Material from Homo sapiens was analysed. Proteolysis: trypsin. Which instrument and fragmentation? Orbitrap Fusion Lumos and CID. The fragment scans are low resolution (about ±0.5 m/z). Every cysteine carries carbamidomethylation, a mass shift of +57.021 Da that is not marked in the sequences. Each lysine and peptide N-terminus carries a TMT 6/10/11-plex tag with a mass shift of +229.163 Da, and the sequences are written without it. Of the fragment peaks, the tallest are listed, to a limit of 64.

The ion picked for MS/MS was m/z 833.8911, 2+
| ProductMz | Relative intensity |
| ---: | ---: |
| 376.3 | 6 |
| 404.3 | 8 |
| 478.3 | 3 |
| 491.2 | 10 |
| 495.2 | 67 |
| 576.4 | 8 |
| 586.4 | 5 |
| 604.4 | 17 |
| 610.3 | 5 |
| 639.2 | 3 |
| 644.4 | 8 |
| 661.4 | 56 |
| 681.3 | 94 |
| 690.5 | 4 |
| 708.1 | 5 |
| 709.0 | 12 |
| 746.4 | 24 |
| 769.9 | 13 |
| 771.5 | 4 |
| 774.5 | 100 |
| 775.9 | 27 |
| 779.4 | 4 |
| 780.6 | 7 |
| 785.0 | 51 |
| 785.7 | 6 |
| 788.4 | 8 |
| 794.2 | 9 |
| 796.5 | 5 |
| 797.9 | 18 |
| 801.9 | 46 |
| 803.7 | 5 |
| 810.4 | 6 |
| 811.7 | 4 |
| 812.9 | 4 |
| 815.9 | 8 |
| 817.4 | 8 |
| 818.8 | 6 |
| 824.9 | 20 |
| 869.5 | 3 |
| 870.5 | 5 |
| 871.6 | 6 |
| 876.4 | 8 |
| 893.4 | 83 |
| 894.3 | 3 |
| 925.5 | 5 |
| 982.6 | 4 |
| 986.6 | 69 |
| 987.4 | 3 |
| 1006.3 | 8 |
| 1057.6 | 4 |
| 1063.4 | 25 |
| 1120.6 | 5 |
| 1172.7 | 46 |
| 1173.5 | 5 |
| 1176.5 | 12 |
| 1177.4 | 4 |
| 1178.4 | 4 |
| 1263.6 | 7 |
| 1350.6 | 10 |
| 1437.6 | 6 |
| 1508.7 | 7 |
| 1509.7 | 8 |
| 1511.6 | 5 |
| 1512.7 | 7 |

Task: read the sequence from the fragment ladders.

Precursor m/z 833.8911, charge 2+, neutral mass 1665.768 Da.

y series (read from the C-terminus; start 19.018, water plus a proton):
y? 495.2: +476.2 = a gap, not read here
y? 610.3: +115.1 = D
y? 681.3: +71.0 = A
y? 893.4: +212.1 = a gap, perhaps D + P, or L/I + V
y? 1006.3: +112.9 = L/I
y? 1063.4: +57.1 = G
y? 1176.5: +113.1 = L/I
y? 1263.6: +87.1 = S
y? 1350.6: +87.0 = S
Subtract the last y ion from the whole peptide (MH+): 316.2 = S with the terminal +229.16

b ions in order from the N-terminus, measured from a proton (1.007):
b2 404.3: +403.3 = maybe S + S, after taking off the terminal +229.16
b3 491.2: +86.9 = S
b4 604.4: +113.2 = L/I
b5 661.4: +57.0 = G
b6 774.5: +113.1 = L/I
b7 871.6: +97.1 = P
b8 986.6: +115.0 = D
b9 1057.6: +71.0 = A
b10 1172.7: +115.1 = D
What is left from the last b ion to MH+ less water: 476.1 = a gap, not read here

Combined: SSSLGLPDAD(476.2 Da). These steps give only the mass of each gap. L stands for leucine or isoleucine, which have the same mass.

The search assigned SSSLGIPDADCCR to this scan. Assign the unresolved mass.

476.2: C(+57.02)C(+57.02)R, 476.162 by calculation
The peptide's calculated mass is 1665.765 Da.

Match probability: 99%
Peaks accounted for: y3 495.2, y4 610.3, y5 681.3, y7 893.4, y8 1006.3, y9 1063.4, y10 1176.5, y11 1263.6, y12 1350.6, b2 404.3, b3 491.2, b4 604.4, b5 661.4, b6 774.5, b7 871.6, b8 986.6, b9 1057.6, b10 1172.7, y3-NH3 478.3, y7-NH3 876.4, b4-H2O 586.4, b5-NH3 644.4, a2 376.3, a4 576.4, a6 746.4, precursor-H2O^2 824.9, y7 M+1 894.3, b8 M+1 987.4, b10 M+1 1173.5, y10 M+1 1177.4